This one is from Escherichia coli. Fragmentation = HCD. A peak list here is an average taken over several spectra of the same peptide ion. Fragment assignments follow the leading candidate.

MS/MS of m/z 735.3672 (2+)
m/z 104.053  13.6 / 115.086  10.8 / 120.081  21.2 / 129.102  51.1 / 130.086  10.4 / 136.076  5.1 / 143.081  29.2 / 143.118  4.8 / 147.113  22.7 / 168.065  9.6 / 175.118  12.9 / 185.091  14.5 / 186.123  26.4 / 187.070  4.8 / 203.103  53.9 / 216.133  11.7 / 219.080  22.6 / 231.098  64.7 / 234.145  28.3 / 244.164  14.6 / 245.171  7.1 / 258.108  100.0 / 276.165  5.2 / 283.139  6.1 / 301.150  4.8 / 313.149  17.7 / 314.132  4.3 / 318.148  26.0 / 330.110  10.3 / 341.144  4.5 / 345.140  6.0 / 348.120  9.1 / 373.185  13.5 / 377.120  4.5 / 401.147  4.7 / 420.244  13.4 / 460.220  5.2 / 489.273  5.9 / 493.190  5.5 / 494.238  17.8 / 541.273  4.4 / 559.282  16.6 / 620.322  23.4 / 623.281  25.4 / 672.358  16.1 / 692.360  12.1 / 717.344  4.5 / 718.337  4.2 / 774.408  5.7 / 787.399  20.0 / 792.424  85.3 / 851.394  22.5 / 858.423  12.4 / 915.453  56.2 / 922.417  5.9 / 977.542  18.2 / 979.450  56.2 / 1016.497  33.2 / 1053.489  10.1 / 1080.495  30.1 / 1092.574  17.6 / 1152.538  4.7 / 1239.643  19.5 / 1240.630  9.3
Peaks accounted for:
147.113 → y1 +K
234.145 → y2 +S
420.244 → y4 +SV
792.424 → y7 +PFQ
977.542 → y9 +GK
489.273 → y9++
1092.574 → y10 +D
1239.643 → y11 +F
620.322 → y11++
231.098 → b2 +TE
493.190 → b4 +FD
129.102 → y1-H2O
130.086 → y1-NH3
216.133 → y2-H2O
774.408 → y7-H2O
203.103 → a2
301.150 → internal-DGK
373.185 → internal-PFQ
460.220 → internal-PFQS
559.282 → internal-PFQSV
120.081 → imm F
1240.630 → y11 isotope
Possible peptides:
- TEFDGKPFQSVSK	99%
Mods: none
Backbone bonds with an ion: 7 of 12
Protein match: Chaperone protein HtpG (htpG, P0A6Z3)
Species: Escherichia coli